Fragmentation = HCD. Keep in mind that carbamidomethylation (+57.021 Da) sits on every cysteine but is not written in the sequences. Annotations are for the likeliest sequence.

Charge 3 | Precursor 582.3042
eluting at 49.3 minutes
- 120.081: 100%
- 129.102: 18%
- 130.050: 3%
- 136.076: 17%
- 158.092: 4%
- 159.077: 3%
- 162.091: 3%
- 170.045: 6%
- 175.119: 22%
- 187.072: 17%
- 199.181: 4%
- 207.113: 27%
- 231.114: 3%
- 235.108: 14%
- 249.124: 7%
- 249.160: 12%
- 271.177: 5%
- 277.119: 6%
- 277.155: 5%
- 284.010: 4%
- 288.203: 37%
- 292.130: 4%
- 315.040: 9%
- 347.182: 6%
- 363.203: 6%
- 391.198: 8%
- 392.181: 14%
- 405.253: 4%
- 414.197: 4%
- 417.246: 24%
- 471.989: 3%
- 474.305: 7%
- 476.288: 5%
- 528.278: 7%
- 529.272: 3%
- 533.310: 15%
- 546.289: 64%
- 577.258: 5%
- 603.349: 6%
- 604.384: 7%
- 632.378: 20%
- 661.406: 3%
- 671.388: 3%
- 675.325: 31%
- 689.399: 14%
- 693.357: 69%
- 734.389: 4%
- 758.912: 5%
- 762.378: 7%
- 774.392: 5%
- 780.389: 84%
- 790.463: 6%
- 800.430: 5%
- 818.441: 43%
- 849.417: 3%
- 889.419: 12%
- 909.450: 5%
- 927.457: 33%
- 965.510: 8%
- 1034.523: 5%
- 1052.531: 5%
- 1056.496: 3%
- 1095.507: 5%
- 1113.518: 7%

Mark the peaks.
- 175.119: y1 +R
- 288.203: y2 +I
- 417.246: y3 +E
- 546.289: y4 +E
- 693.357: y5 +F
- 347.182: y5^2
- 780.389: y6 +S
- 927.457: y7 +F
- 1056.496: y8 +E
- 1113.518: y9 +G
- 405.253: b3 +KIY
- 476.288: b4 +A
- 533.310: b5 +G
- 632.378: b6 +V
- 689.399: b7 +G
- 818.441: b8 +E
- 965.510: b9 +F
- 158.092: y1-NH3
- 271.177: y2-NH3
- 528.278: y4-H2O
- 762.378: y6-H2O
- 909.450: y7-H2O
- 1095.507: y9-H2O
- 671.388: b7-H2O
- 800.430: b8-H2O
- 1034.523: b10-H2O
- 604.384: a6
- 661.406: a7
- 159.077: internal GE-CO
- 187.072: internal GE
- 207.113: internal YA-CO
- 235.108: internal YA
- 249.124: internal EF-CO
- 249.160: internal IY-CO
- 277.119: internal EF
- 277.155: internal IY
- 292.130: internal YAG
- 391.198: internal YAGV
- 120.081: immonium F
- 136.076: immonium Y

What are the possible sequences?
KIYAGVGEFSFEEIR
Confidence: 99%

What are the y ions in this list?
y1, y2, y3, y4, y5, y6, y7, y8 and y9.